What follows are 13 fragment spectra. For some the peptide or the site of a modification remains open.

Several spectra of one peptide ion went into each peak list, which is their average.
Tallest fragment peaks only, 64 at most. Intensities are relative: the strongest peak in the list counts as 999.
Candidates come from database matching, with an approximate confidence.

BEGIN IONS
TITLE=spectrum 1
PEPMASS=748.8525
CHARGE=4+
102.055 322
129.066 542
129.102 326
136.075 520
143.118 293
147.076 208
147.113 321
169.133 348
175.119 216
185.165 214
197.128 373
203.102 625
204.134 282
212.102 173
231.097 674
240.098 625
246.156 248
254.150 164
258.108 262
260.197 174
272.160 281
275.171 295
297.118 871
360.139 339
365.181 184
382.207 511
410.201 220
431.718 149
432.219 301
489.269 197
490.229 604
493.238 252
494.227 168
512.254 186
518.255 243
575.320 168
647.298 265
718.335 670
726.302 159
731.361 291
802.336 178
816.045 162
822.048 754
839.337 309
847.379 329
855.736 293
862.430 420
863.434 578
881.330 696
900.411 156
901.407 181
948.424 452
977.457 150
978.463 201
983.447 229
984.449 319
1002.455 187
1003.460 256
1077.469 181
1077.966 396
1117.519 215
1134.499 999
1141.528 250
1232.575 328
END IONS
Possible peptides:
  QVAEYADGIGPDYHM(+15.99)LIEETSQPGN(+0.98)IK | 60%
  ITGSQVKNNGYVQDTNNQRNYM(+15.99)FER | 5%
  anything else | 35%
Fragment matches (top candidate): 147.113 [y1], 260.197 [y2], 855.736 [y23+++], 1232.575 [b22++], 129.102 [y1-H2O], 512.254 [y5-NH3], 410.201 [b4-H2O], 102.055 [imm(E)], 136.075 [imm(Y)]

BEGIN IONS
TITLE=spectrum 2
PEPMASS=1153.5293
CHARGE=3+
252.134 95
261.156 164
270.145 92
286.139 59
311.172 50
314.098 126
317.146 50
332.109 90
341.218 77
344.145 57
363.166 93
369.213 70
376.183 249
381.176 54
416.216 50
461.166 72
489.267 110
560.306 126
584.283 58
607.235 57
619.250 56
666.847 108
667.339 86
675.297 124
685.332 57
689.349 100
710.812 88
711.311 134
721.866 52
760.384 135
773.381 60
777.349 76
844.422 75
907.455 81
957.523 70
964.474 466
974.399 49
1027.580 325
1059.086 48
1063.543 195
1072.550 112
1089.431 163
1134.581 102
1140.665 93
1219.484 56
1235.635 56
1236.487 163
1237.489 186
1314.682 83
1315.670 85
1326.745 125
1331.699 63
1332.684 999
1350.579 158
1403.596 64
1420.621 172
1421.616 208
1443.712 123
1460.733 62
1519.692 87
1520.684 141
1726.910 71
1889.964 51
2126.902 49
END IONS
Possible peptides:
  PVN(+0.98)SWTC(+57.02)EDFLAVDESFQPTAVGFAEALN(+0.98)NK | 85%
  PVNSWTC(+57.02)EDFLAVDESFQ(+0.98)PTAVGFAEALN(+0.98)NK | 5%
Chemical formula: C154H224N36O53S; Residues whose order the peaks leave open: P1-F10, D14-F17, N30-K31
Fragment matches (top candidate): 261.156 [y2], 376.183 [y3], 489.267 [y4], 560.306 [y5], 689.349 [y6], 760.384 [y7], 907.455 [y8], 964.474 [y9], 1063.543 [y10], 1134.581 [y11], 1235.635 [y12], 1332.684 [y13], 666.847 [y13++], 1460.733 [y14], 1237.489 [b10], 1350.579 [b11], 1421.616 [b12], 1520.684 [b13], 2126.902 [b18], 1314.682 [y13-H2O], 1315.670 [y13-NH3], 1443.712 [y14-NH3], 721.866 [y14-H2O++], 381.176 [b4-H2O], 1219.484 [b10-H2O], 1403.596 [b12-H2O], 252.134 [internal PTA-H2O], 270.145 [internal PTA], 286.139 [internal AVD], 314.098 [internal DES-H2O], 332.109 [internal DES], 344.145 [internal VDE], 363.166 [internal SFQ], 369.213 [internal PTAV], 667.339 [y13++ isotope]

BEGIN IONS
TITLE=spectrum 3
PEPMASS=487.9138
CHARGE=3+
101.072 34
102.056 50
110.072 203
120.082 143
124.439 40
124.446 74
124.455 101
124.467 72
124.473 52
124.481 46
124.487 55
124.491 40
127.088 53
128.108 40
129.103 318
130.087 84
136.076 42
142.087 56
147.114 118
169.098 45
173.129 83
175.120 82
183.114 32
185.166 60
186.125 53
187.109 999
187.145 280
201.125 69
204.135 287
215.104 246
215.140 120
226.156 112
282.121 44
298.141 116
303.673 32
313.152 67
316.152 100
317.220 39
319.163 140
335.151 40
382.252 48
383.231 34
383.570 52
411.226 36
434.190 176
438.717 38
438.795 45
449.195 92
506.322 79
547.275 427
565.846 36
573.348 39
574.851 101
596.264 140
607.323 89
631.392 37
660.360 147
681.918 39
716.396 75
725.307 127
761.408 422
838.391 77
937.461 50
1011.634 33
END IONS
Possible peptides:
  QGNPKVIEFNC(+57.02)R | 90%
Chemical formula: C62H100N20O19S; Residues whose order the peaks leave open: Q1-K5
Fragment matches: 175.120 [y1], 335.151 [y2], 449.195 [y3], 596.264 [y4], 725.307 [y5], 838.391 [y6], 937.461 [y7], 282.121 [b3-H2O], 607.323 [b6-NH3], 303.673 [b6-H2O++], 101.072 [a1], 102.056 [imm(E)], 120.082 [imm(F)]

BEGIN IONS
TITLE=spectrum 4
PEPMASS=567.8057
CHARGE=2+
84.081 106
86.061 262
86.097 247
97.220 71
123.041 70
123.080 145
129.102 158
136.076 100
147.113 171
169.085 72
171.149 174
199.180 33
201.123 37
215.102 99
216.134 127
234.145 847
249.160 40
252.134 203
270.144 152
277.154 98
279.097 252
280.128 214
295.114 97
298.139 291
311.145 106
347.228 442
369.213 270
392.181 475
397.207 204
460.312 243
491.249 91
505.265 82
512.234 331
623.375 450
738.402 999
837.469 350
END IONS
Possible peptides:
  Q(-17.03)SVVDYLISK | 99%
Chemical formula: C52H83N11O17; Residues whose order the peaks leave open: Q1-V3
Fragment matches: 147.113 [y1], 234.145 [y2], 347.228 [y3], 460.312 [y4], 623.375 [y5], 738.402 [y6], 837.469 [y7], 298.139 [b3], 397.207 [b4], 512.234 [b5], 129.102 [y1-H2O], 216.134 [y2-H2O], 280.128 [b3-H2O], 270.144 [a3], 369.213 [a4], 201.123 [internal IS], 215.102 [internal VD], 249.160 [internal YL-CO], 277.154 [internal YL], 279.097 [internal DY], 392.181 [internal DYL], 491.249 [internal VDYL], 505.265 [internal DYLI], 84.081 [imm(K-NH3)], 86.097 [imm(L/I)], 136.076 [imm(Y)]

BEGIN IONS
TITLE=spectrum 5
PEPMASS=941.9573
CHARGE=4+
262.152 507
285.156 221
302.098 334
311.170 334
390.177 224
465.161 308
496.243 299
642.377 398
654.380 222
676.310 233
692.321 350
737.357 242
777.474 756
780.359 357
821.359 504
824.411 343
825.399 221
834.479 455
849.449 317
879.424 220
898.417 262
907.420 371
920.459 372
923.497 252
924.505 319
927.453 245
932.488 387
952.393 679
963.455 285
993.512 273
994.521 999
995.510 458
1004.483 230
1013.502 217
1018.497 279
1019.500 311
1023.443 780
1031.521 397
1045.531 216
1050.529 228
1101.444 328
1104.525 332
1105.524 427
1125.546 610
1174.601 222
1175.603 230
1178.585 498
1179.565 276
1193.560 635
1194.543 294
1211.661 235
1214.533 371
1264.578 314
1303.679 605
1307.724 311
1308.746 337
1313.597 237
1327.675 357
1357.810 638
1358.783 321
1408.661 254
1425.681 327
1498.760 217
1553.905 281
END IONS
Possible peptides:
  QNFLQTDASINHGN(+0.98)SGGALVN(+0.98)SLGELMGINTLSFDK | 25%
  QNFLQTDASIN(+0.98)HGNSGGALVN(+0.98)SLGELMGINTLSFDK | 20%
  anything else | 55%
Fragment matches (top candidate): 496.243 [y4], 824.411 [y7], 994.521 [y9], 1125.546 [y10], 1045.531 [y31+++], 390.177 [b3], 907.420 [b18++], 1013.502 [b20++], 920.459 [y8-NH3], 1031.521 [y20-H2O++], 1214.533 [b11-H2O], 676.310 [b12-H2O++], 1408.661 [b13-H2O], 898.417 [b18-H2O++], 1004.483 [b20-H2O++], 1105.524 [b22-H2O++], 285.156 [internal GIN], 995.510 [y9 isotope]

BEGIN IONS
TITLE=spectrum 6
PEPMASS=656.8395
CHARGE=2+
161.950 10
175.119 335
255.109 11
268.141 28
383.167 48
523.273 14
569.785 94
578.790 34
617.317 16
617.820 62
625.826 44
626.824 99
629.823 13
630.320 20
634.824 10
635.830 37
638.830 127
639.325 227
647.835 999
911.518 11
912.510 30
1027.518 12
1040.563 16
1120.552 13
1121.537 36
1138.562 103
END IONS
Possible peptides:
  Q(-17.03)RDVATGGRVDR | 90%
Chemical formula: C52H89N21O19; Residues whose order the peaks leave open: Q1-R2, V4-D11
Fragment matches: 175.119 [y1], 523.273 [y10++], 268.141 [b2], 383.167 [b3], 1138.562 [b11], 569.785 [b11++], 912.510 [y9-H2O], 1120.552 [b11-H2O], 1121.537 [b11-NH3], 647.835 [p-H2O++]

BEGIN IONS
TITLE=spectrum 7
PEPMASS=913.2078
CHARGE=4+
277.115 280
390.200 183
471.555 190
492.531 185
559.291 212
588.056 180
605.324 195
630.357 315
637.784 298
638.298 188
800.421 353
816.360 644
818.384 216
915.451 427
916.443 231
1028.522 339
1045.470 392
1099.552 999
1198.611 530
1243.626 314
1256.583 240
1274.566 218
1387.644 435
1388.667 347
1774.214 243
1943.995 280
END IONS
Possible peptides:
  Q(-17.03)QPGHEGVTQQTLTLTFNSSGVLTNIDNKPALSGN | 90%
Chemical formula: C156H249N45O56; Residues whose order the peaks leave open: Q1-V8, T9-Q10, Q11-T12, T14-L23, T24-N25, N28-A31, S33-N35
Fragment matches: 277.115 [y3], 390.200 [y4], 800.421 [y8], 915.451 [y9], 1028.522 [y10], 1243.626 [y12], 816.360 [b8], 1045.470 [b10], 1274.566 [b12], 637.784 [b12++], 1387.644 [b13], 1256.583 [b12-H2O], 916.443 [b17-H2O++], 1388.667 [b13 isotope]

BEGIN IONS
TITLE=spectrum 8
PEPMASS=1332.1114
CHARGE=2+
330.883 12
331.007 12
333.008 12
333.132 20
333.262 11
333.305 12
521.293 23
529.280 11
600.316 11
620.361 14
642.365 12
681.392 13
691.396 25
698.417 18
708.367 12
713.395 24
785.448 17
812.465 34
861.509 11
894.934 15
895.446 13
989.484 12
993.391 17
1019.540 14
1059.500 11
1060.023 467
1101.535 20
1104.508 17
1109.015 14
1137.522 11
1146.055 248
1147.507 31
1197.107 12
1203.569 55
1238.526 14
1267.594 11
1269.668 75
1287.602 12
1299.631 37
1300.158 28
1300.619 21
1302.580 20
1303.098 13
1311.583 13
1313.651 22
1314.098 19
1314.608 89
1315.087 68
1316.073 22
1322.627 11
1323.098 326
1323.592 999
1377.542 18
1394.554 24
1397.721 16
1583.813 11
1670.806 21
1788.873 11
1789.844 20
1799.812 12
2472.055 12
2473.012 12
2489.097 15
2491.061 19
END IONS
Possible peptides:
  QEDGDYRESWQPQQMSPLALER | 99%
Chemical formula: C113H171N33O40S; Residues whose order the peaks leave open: Q1-E2, G4-D5, Y6-E8, P12-M15, P17-E21
Fragment matches: 698.417 [y6], 785.448 [y7], 1269.668 [y11], 1397.721 [y12], 1583.813 [y13], 1670.806 [y14], 1060.023 [y17++], 1146.055 [y19++], 1203.569 [y20++], 993.391 [b8], 1394.554 [b11], 2489.097 [b21], 681.392 [y6-NH3], 1109.015 [y18-NH3++], 1137.522 [y19-NH3++], 1377.542 [b11-NH3], 2472.055 [b21-NH3], 1323.098 [p-H2O++], 1323.592 [p-NH3++]

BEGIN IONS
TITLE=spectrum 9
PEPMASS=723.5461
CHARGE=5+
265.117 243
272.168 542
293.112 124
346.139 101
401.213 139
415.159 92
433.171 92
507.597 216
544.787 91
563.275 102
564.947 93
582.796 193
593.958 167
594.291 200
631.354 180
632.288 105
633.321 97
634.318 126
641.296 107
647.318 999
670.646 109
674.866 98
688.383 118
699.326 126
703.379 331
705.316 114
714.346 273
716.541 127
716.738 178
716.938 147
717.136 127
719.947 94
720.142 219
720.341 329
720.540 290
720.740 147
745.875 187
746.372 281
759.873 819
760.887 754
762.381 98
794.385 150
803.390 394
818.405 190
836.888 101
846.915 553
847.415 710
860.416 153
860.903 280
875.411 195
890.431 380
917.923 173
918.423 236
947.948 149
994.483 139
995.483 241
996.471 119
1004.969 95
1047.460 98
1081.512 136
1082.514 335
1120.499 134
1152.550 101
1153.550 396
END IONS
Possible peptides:
  RDVRPPAGWEEPGASNN(+0.98)SGDN(+0.98)GSPKAPRPVDEPR | 80%
  RDVRPPAGWEEPGASN(+0.98)NSGDN(+0.98)GSPKAPRPVDEPR | 5%
Fragment matches (top candidate): 272.168 [y2], 401.213 [y3], 631.354 [y11++], 674.866 [y12++], 703.379 [y13++], 760.887 [y14++], 507.597 [y14+++], 818.405 [y15++], 846.915 [y16++], 564.947 [y16+++], 890.431 [y17++], 593.958 [y17+++], 947.948 [y18++], 1004.969 [y19++], 699.326 [y20+++], 582.796 [b10++], 647.318 [b11++], 759.873 [b14++], 803.390 [b15++], 860.416 [b16++], 917.923 [b17++], 641.296 [b18+++], 1047.460 [b20++], 794.385 [b15-H2O++], 719.947 [p-H2O^5], 720.142 [p-NH3^5], 594.291 [y17+++ isotope], 720.341 [p-NH3^5 isotope], 720.540 [p-NH3^5 2nd isotope], 720.740 [p-NH3^5 3rd isotope], 847.415 [y16++ isotope], 860.903 [b16++ isotope], 918.423 [b17++ isotope]

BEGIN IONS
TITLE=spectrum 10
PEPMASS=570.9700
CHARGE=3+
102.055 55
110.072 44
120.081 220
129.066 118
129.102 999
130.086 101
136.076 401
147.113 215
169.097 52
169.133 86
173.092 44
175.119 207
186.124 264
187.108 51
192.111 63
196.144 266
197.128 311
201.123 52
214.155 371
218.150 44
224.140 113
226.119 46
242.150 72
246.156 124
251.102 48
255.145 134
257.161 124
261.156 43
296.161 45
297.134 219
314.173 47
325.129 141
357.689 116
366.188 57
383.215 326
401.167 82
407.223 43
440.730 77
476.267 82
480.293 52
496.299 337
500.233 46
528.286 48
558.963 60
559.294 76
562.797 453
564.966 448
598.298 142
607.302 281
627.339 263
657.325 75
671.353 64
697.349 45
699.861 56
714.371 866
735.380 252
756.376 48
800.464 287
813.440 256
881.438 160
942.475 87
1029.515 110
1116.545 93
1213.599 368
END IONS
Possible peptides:
  QIAGKPSSEVSMIHAR | 99%
Chemical formula: C72H123N23O23S; Residues whose order the peaks leave open: none
Fragment matches: 175.119 [y1], 246.156 [y2], 383.215 [y3], 192.111 [y3++], 496.299 [y4], 627.339 [y5], 314.173 [y5++], 714.371 [y6], 357.689 [y6++], 813.440 [y7], 407.223 [y7++], 942.475 [y8], 1029.515 [y9], 1116.545 [y10], 1213.599 [y11], 607.302 [y11++], 671.353 [y12++], 699.861 [y13++], 735.380 [y14++], 528.286 [y15+++], 242.150 [b2], 366.188 [y3-NH3], 697.349 [y6-NH3], 598.298 [y11-H2O++], 224.140 [b2-H2O], 296.161 [b3-NH3], 480.293 [b5-H2O], 881.438 [b9-NH3], 440.730 [b9-H2O++], 214.155 [a2], 564.966 [p-H2O+++], 129.066 [internal AG], 169.097 [internal VS-H2O], 186.124 [internal GK], 187.108 [internal VS], 257.161 [internal AGK], 401.167 [internal PSSE], 500.233 [internal PSSEV], 102.055 [imm(E)], 110.072 [imm(H)]

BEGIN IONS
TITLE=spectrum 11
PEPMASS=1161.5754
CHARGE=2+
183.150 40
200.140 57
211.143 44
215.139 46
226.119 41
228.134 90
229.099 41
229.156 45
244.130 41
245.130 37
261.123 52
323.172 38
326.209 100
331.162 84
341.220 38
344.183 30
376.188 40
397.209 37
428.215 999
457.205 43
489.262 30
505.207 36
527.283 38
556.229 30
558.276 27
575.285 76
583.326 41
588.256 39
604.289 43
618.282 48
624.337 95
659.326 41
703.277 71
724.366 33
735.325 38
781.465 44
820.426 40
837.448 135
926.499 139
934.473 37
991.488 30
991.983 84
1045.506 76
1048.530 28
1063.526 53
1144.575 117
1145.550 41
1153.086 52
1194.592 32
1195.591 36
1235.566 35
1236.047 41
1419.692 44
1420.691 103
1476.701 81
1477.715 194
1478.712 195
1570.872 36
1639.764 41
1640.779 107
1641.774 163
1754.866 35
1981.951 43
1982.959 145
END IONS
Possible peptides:
  QVLPMLYGPEGSAN(+0.98)EVLQGYR | 85%
  anything else | 15%
Chemical formula: C103H160N26O33S; Residues whose order the peaks leave open: Q1-V2, P4-L6, P9-E10, G11-R21
Fragment matches: 1194.592 [y11], 1420.691 [y13], 1477.715 [y14], 1640.779 [y15], 1981.951 [y18], 991.488 [y18++], 228.134 [b2], 341.220 [b3], 200.140 [a2], 1153.086 [p-NH3++], 1195.591 [y11 isotope], 1478.712 [y14 isotope], 1641.774 [y15 isotope]

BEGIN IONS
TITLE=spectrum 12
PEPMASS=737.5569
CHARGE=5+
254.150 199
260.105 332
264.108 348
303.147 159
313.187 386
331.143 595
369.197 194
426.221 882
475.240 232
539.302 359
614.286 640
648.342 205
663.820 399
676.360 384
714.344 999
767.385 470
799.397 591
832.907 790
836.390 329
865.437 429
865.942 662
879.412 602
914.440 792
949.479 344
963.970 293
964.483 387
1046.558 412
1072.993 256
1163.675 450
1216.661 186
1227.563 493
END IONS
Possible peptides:
  Q(-17.03)KEEFKPIHAGEVGMYVC(+57.02)GITVYDLC(+57.02)HIGHGR | 90%
Chemical formula: C163H247N45O47S3; Residues whose order the peaks leave open: Q1-G14, G19-I20, Y23-D24, H30-R32
Fragment matches: 369.197 [y3], 426.221 [y4], 539.302 [y5], 676.360 [y6], 836.390 [y7], 949.479 [y8], 475.240 [y8++], 1227.563 [y10], 614.286 [y10++], 663.820 [y11++], 714.344 [y12++], 799.397 [y14++], 879.412 [y15++], 767.385 [b14++], 832.907 [b15++], 914.440 [b16++], 963.970 [b17++], 260.105 [internal VC(+57.02)], 331.143 [internal C(+57.02)GI], 964.483 [b17++ isotope]

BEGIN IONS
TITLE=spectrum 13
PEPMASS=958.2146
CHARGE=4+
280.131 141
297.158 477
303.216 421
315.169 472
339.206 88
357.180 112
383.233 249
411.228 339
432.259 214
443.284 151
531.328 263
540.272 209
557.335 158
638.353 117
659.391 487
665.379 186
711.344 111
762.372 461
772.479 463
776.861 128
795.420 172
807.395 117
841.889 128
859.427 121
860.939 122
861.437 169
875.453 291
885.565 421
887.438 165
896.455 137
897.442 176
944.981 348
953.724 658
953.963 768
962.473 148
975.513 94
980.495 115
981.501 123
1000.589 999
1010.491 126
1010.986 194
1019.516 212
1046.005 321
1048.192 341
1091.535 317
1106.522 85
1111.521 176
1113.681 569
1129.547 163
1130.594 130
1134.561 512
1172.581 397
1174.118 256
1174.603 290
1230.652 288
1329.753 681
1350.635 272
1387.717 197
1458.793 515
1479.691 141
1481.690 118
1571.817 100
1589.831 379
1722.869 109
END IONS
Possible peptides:
  QSVLEMSDVN(+0.98)ERLEYLMAMMESEIDLLQVEKR | 90%
Chemical formula: C162H269N41O57S4; Residues whose order the peaks leave open: Q1-V3, L4-M6, S7-M17, S22-E23, K31-R32
Fragment matches: 303.216 [y2], 432.259 [y3], 531.328 [y4], 659.391 [y5], 772.479 [y6], 885.565 [y7], 443.284 [y7++], 1000.589 [y8], 1113.681 [y9], 557.335 [y9++], 1329.753 [y11], 665.379 [y11++], 1458.793 [y12], 1589.831 [y13], 795.420 [y13++], 860.939 [y14++], 896.455 [y15++], 1048.192 [y26+++], 1172.581 [y29+++], 315.169 [b3], 1091.535 [y18-NH3++], 297.158 [b3-H2O], 411.228 [b4-NH3], 540.272 [b5-NH3], 807.395 [b14-H2O++], 1010.986 [b17-H2O++], 953.724 [p-H2O++++], 953.963 [p-NH3++++], 357.180 [internal QVE], 861.437 [y14++ isotope]

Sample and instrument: Organism: Escherichia coli. Fragmented using HCD.